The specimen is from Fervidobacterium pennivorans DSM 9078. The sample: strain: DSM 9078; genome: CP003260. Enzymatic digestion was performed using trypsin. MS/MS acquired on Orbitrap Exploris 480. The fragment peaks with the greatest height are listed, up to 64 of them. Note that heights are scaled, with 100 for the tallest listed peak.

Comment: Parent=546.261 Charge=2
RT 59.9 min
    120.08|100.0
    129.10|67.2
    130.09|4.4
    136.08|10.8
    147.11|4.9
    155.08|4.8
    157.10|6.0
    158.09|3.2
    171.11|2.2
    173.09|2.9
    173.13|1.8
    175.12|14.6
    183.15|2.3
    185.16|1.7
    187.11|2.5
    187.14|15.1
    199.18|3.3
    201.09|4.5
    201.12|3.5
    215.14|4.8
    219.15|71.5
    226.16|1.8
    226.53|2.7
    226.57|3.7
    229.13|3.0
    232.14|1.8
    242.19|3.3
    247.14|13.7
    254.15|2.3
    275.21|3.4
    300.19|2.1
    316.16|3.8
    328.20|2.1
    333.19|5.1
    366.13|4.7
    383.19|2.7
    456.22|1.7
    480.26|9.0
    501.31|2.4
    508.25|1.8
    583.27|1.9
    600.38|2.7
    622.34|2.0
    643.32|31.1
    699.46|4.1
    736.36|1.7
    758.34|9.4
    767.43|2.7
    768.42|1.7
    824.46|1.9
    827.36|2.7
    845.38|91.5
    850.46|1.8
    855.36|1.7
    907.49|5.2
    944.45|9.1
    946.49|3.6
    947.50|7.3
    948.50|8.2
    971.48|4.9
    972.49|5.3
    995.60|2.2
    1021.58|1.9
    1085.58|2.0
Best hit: FVSDYFTGR (0.99)
Mods: none; Theoretical neutral mass: 1090.5084 Da; Protein match: Uncharacterized protein (Ferpe_1924, H9UEN0); Location: 108-116
Identified fragments:
* 120.08 = F immonium
* 136.08 = Y immonium
* 158.09 = y_1-NH3
* 175.12 = y_1
* 187.11 = VS internal
* 219.15 = a_2
* 229.13 = b_2-H2O
* 232.14 = y_2
* 247.14 = b_2
* 333.19 = y_3
* 366.13 = SDY internal
* 480.26 = y_4
* 643.32 = y_5
* 758.34 = y_6
* 827.36 = y_7-H2O
* 845.38 = y_7
* 944.45 = y_8